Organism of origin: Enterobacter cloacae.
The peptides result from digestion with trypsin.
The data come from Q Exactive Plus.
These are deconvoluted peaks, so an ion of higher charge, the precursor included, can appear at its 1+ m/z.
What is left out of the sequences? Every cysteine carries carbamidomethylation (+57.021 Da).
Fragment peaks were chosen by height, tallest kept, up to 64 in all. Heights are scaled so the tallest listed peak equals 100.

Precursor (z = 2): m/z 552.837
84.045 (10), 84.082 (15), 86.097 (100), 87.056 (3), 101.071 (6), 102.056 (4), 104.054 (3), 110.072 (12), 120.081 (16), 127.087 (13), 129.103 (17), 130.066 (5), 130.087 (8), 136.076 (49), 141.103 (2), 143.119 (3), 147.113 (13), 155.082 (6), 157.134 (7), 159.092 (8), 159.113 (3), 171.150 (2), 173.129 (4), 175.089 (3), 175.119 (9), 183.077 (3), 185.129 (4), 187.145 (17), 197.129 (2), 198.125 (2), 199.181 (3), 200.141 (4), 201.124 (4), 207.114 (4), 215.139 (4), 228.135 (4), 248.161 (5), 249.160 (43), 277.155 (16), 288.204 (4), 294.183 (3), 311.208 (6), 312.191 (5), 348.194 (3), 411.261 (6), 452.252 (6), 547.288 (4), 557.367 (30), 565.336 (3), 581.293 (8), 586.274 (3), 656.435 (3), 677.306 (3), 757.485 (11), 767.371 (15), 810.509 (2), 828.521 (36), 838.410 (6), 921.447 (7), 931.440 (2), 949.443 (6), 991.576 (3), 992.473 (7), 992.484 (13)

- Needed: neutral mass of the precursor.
  The neutral mass is 1103.659 Da, from (m/z − 1.00728) × 2.

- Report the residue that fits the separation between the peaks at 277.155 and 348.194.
  The observed gap, 71.039, agrees with the residue mass of alanine (A), 71.037.

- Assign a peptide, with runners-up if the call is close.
  * LYATVPTLVK - near certain

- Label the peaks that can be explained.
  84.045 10 ?
84.082 15 immonium K-NH3
86.097 100 immonium L/I
87.056 3 ?
101.071 6 ?
102.056 4 ?
104.054 3 ?
110.072 12 ?
120.081 16 ?
127.087 13 ?
129.103 17 y1-H2O
130.066 5 ?
130.087 8 y1-NH3
136.076 49 immonium Y
141.103 2 ?
143.119 3 ?
147.113 13 y1
155.082 6 ?
157.134 7 ?
159.092 8 ?
159.113 3 ?
171.150 2 ?
173.129 4 int(TV-CO)
175.089 3 ?
175.119 9 ?
183.077 3 ?
185.129 4 ?
187.145 17 int(TL-CO)
197.129 2 int(VP)
198.125 2 ?
199.181 3 ?
200.141 4 ?
201.124 4 int(TV)
207.114 4 ?
215.139 4 int(TL)
228.135 4 ?
248.161 5 ?
249.160 43 a2
277.155 16 b2
288.204 4 ?
294.183 3 int(PTL-H2O)
311.208 6 ?
312.191 5 int(PTL)
348.194 3 b3
411.261 6 int(VPTL)
452.252 6 ?
547.288 4 ?
557.367 30 y5
565.336 3 ?
581.293 8 ?
586.274 3 ?
656.435 3 y6
677.306 3 ?
757.485 11 y7
767.371 15 ?
810.509 2 y8-H2O
828.521 36 y8
838.410 6 ?
921.447 7 ?
931.440 2 ?
949.443 6 ?
991.576 3 y9
992.473 7 ?
992.484 13 ?